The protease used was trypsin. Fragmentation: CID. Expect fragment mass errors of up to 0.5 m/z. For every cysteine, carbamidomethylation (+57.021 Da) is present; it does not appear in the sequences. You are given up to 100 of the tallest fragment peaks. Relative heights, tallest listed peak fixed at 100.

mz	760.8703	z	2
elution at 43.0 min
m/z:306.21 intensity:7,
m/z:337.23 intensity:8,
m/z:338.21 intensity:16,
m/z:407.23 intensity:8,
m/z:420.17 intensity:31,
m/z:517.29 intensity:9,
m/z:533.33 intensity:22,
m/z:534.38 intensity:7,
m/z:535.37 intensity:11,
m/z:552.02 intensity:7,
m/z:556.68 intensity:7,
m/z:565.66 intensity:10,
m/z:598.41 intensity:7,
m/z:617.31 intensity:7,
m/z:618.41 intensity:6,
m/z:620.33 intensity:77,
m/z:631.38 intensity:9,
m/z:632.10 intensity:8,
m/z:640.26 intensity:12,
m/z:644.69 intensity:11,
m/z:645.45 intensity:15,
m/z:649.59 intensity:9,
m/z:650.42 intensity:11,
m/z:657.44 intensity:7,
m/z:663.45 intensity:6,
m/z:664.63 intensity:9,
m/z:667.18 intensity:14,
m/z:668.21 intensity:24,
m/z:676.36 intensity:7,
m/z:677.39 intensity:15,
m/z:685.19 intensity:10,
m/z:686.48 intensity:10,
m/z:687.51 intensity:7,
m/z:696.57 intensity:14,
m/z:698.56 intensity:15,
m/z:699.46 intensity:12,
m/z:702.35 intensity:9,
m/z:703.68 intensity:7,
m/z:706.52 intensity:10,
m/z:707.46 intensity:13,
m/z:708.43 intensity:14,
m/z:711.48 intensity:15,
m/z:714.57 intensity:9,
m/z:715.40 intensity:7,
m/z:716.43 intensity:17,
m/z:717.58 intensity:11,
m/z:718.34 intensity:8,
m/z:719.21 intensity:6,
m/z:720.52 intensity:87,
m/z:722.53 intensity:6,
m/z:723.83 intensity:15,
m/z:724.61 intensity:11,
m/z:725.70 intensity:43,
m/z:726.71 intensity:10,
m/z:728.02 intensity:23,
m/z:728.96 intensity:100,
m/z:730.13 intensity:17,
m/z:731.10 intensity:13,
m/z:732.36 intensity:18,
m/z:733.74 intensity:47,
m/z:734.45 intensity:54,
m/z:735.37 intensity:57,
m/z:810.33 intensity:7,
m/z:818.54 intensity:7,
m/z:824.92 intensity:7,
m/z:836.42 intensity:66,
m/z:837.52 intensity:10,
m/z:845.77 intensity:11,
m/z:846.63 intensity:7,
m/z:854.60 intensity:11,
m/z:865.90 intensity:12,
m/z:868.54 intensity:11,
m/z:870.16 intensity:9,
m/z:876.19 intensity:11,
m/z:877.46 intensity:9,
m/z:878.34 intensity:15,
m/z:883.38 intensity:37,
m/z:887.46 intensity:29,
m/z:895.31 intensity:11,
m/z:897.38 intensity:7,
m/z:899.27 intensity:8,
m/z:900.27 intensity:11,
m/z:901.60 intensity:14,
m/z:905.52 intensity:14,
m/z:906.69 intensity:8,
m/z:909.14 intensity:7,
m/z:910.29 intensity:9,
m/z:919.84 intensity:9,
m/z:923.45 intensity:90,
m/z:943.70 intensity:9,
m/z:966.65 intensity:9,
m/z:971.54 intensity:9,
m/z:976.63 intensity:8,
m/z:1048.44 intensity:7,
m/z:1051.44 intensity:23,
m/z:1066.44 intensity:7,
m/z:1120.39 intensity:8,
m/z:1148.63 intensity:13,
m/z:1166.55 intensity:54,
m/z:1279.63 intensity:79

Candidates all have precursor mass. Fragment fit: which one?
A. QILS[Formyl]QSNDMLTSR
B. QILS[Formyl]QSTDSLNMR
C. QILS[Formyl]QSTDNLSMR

The answer is QILS[Formyl]QSTDSLNMR, option B. How many b and y ions does each candidate match? 10 for A, 15 for B and 13 for C.

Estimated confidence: 0.90
Annotation:
y2: 306.21
y3: 420.17
y4: 533.33
y5: 620.33
y6: 735.37
y7: 836.42
y8: 923.45
y9: 1051.44
y10: 1166.55
y11: 1279.63
b5: 598.41
b8: 901.60
y7-H2O: 818.54
b3-H2O: 337.23
b3-NH3: 338.21
b8-H2O: 883.38
b9-NH3: 971.54
a6: 657.44
y4 13C: 534.38
y7 13C: 837.52